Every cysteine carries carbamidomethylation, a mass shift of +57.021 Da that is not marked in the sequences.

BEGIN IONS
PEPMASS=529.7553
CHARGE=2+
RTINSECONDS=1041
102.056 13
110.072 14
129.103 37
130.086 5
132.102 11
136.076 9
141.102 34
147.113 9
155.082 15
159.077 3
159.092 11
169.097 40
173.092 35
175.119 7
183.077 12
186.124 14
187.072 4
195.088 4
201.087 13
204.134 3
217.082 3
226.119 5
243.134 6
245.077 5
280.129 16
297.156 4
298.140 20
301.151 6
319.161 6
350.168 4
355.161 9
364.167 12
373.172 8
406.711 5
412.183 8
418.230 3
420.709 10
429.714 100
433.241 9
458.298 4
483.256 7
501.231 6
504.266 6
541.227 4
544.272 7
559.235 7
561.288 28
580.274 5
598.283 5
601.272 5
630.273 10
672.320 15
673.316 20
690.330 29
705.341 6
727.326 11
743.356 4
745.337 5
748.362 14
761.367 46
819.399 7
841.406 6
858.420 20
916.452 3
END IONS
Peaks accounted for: 132.102: y1 +L; 504.266: y4 +KDE; 561.288: y5 +G; 690.330: y6 +E; 761.367: y7 +A; 858.420: y8 +P; 429.714: y8++; 201.087: b2 +EA; 298.140: b3 +P; 243.134: y2-H2O; 672.320: y6-H2O; 743.356: y7-H2O; 420.709: y8-H2O++; 183.077: b2-H2O; 280.129: b3-H2O; 102.056: a1; 173.092: a2; 141.102: internal AP-CO; 159.077: internal EG-CO; 169.097: internal AP; 186.124: internal GK; 187.072: internal EG; 217.082: internal DE-CO; 245.077: internal DE; 301.151: internal GKD; 355.161: internal PAEG; 373.172: internal KDE; 483.256: internal PAEGK; 598.283: internal PAEGKD
Candidate sequences:
1. EAPAEGKDEL | 99%
Modifications: none; Calculated mass: 1057.4928 Da; Precursor mass error: +3.1 ppm; Cleavages seen: 6 of 9; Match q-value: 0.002; Protein match: Endoplasmin-like (LOC116304863, A0A6P8IX34); Residues: 850-859; Residues whose order the peaks leave open: E1-A2, K7-E9

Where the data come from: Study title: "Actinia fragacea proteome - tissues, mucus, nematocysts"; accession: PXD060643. Species of origin: Actinia fragacea. The proteins underwent trypsin digestion. Fragmentation by HCD; spectra measured on Q Exactive HF.